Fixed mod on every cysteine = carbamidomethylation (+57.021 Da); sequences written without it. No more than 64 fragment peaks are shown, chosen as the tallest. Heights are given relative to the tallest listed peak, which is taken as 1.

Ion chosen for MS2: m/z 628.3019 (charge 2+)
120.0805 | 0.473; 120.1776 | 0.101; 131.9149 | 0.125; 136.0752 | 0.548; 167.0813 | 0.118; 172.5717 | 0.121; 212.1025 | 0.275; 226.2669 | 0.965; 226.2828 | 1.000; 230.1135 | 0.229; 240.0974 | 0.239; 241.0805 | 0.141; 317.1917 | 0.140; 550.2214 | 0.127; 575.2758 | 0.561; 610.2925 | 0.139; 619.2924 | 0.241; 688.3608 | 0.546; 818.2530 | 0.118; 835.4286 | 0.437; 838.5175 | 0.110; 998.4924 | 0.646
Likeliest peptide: QEYFIEEAAR (near certain)
Modifications: none
Molecular formula: C56H82N14O19
Calculated monoisotopic mass: 1254.5881 Da
Precursor error: +0.9 ppm
Cleavages seen: 5 of 9
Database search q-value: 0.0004
Neutral mass: 1254.589 Da
Annotated peaks:
120.0805 | 0.473 [F immonium]; 120.1776 | 0.101 [?]; 131.9149 | 0.125 [?]; 136.0752 | 0.548 [Y immonium]; 167.0813 | 0.118 [?]; 172.5717 | 0.121 [?]; 212.1025 | 0.275 [?]; 226.2669 | 0.965 [?]; 226.2828 | 1.000 [?]; 230.1135 | 0.229 [a2]; 240.0974 | 0.239 [b2-H2O]; 241.0805 | 0.141 [b2-NH3]; 317.1917 | 0.140 [y3]; 550.2214 | 0.127 [?]; 575.2758 | 0.561 [y5]; 610.2925 | 0.139 [?]; 619.2924 | 0.241 [p-H2O 2+]; 688.3608 | 0.546 [y6]; 818.2530 | 0.118 [?]; 835.4286 | 0.437 [y7]; 838.5175 | 0.110 [?]; 998.4924 | 0.646 [y8]

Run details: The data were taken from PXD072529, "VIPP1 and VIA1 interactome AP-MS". Organisms in this study: Synechocystis sp. PCC 6803 and Chlamydomonas reinhardtii. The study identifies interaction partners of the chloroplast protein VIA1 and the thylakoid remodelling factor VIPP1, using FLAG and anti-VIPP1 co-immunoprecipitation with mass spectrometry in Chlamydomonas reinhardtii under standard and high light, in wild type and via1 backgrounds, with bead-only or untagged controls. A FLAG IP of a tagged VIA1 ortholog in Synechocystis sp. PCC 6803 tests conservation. Sample conditions: extract: co-immunoprecipitation eluate, in-gel trypsin digest. Digested with trypsin. Tandem mass spectra were obtained by HCD.